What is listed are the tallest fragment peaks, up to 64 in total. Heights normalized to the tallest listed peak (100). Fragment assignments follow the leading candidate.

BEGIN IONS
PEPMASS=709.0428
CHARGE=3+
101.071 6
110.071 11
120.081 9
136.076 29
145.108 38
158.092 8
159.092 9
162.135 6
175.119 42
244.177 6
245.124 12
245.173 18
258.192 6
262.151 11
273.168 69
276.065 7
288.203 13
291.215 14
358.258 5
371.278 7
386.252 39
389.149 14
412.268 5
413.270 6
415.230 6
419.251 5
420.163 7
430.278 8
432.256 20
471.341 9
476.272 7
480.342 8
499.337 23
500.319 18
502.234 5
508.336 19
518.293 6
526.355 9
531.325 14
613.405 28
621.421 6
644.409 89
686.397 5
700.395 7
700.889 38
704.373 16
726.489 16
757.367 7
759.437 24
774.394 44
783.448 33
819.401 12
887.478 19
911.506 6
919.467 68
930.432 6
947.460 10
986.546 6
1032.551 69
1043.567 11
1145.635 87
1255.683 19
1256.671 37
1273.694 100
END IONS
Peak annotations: Imm-Q at 101.071; Imm-H at 110.071; cleaved tag at 145.108; y1-NH3 at 158.092; Imm-W at 159.092; y1 at 175.119; b1 at 258.192; y2 at 288.203; b2 at 371.278; b6²⁺ at 419.251; b7²⁺ at 476.272; a3 at 480.342; b3 at 508.336; y4 at 518.293; b4 at 621.421; y5 at 704.373; y6 at 819.401; b14²⁺ at 919.467; y7-NH3 at 930.432; y7 at 947.460
Top candidate: [iTRAQ4plex]-LLHITDNNLQDWTEIR (99%)
Modifications: an iTRAQ 4-plex tag on the N-terminus
Theoretical neutral mass: 2124.1086 Da
Precursor mass error: -0.9 ppm
Intensity explained: 23%
Bond coverage: 12 of 15
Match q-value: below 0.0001
Measured neutral mass: 2124.107 Da

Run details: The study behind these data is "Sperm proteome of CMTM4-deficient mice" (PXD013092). The specimen is from Mus musculus. Sample conditions: material: sperm; itraq mix: Cmtm4 knockout and wild type. Peptides were generated by digestion with trypsin. MS/MS acquired on Q Exactive.